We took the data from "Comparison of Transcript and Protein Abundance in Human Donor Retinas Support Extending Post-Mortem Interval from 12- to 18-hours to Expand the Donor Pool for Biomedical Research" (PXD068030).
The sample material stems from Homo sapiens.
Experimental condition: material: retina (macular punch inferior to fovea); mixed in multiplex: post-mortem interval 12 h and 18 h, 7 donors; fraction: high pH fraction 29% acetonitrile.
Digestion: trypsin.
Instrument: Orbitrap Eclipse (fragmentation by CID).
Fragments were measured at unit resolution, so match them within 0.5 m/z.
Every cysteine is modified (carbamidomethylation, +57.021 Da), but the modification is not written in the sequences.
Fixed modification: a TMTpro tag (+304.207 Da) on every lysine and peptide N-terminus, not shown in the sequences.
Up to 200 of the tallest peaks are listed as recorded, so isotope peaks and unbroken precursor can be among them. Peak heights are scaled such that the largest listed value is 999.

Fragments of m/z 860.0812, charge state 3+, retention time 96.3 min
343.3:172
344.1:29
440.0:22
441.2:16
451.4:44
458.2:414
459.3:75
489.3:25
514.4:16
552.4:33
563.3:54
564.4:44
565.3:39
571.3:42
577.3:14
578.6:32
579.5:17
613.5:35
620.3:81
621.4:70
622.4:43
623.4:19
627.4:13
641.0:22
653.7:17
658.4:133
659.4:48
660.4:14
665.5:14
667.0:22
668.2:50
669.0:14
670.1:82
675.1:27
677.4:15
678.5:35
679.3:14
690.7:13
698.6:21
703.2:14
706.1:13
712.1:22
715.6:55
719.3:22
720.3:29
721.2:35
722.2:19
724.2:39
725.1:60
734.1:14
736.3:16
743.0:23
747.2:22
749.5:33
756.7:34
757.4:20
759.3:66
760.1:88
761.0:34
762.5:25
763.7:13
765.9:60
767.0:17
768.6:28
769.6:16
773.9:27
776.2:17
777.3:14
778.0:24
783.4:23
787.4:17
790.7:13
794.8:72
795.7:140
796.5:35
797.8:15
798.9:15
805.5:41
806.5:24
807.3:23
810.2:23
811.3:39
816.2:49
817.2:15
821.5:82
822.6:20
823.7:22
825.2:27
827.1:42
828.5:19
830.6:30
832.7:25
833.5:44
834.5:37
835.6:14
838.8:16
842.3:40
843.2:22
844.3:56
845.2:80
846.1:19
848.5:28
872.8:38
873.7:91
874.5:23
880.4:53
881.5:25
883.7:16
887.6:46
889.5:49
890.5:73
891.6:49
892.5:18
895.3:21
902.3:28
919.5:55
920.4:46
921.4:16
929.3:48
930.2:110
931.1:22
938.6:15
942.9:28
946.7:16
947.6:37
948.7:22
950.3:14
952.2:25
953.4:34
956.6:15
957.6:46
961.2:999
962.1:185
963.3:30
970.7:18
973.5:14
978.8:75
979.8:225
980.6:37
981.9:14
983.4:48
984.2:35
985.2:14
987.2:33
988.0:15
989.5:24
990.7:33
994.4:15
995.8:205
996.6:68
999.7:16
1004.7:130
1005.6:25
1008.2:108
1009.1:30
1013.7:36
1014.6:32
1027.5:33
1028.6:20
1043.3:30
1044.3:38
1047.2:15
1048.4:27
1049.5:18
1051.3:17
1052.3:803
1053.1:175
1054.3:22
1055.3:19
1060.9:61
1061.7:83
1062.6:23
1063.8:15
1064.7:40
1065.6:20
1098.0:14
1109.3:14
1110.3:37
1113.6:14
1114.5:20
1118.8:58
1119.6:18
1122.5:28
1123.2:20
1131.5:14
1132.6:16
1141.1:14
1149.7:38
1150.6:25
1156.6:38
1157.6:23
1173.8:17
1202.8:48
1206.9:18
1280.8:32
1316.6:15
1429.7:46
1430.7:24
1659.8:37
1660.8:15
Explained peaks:
343.3  y3
458.2  y4
459.3  y4 isotope
489.3  b2
571.3  y5
658.4  y6
659.4  y6 isotope
749.5  b4
805.5  y7
806.5  y7 isotope
821.5  b11-H2O++
880.4  b5
881.5  b5 isotope
919.5  y8
961.2  b13++
995.8  b14-H2O++
1004.7  b14++
1027.5  b6
1028.6  b6 isotope
1052.3  b15-H2O++
1149.7  y10
1150.6  y10 isotope
1156.6  b7
1157.6  b7 isotope
1429.7  b9
1430.7  b9 isotope
1659.8  b11
1660.8  b11 isotope
Suggested sequence: PSPYMFECITENFSIDPAR
Confidence in the match: 90%
Mods: only the fixed ones | Calculated monoisotopic mass: 2577.2204 Da | Precursor error: +0.5 ppm | Explained intensity: 38% | Bonds covered: 12 of 18 | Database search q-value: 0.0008 | Precursor neutral mass: 2577.222 Da | Residues the ladder does not order: P1-S2, P3-Y4, C8-I9, T10-E11, P17-R19